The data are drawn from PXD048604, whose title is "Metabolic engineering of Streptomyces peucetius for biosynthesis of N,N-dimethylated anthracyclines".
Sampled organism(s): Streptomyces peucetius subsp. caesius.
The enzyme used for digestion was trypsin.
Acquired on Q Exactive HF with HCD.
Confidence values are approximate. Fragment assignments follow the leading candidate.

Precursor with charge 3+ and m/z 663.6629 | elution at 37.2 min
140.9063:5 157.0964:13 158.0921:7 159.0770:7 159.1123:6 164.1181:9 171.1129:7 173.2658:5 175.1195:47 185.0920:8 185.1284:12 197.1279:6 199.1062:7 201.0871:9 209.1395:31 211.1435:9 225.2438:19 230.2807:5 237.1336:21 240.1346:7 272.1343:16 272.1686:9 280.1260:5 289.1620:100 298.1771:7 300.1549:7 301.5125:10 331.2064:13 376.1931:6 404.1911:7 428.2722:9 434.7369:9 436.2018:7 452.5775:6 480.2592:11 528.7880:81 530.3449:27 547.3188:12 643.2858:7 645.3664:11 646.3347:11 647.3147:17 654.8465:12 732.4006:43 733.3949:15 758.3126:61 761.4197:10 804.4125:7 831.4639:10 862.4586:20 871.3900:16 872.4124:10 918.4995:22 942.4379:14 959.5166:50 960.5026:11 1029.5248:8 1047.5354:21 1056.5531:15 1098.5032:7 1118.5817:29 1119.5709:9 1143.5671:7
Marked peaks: 758.3126 is b7, 175.1195 is y1, 732.4006 is y7, 209.1395 is a2, 1118.5817 is y11, 530.3449 is y5, 918.4995 is y9, 237.1336 is b2, 1047.5354 is y10, 871.3900 is b8, 942.4379 is b9, 331.2064 is y3, 645.3664 is y6, 831.4639 is y8, 1029.5248 is y10-H2O, 158.0921 is y1-NH3, 436.2018 is b8^2, 643.2858 is b6, 300.1549 is int. DIA
Peptide matches:
1. HVDAGYDIAESVSDAKGVR, almost certain, 99%
PTMs: none; Chemical formula: C84H133N25O31; Theoretical neutral mass: 1987.9599 Da; Share of listed intensity explained: 39%; Bonds covered: 12 of 18; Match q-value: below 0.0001; Precursor neutral mass: 1987.967 Da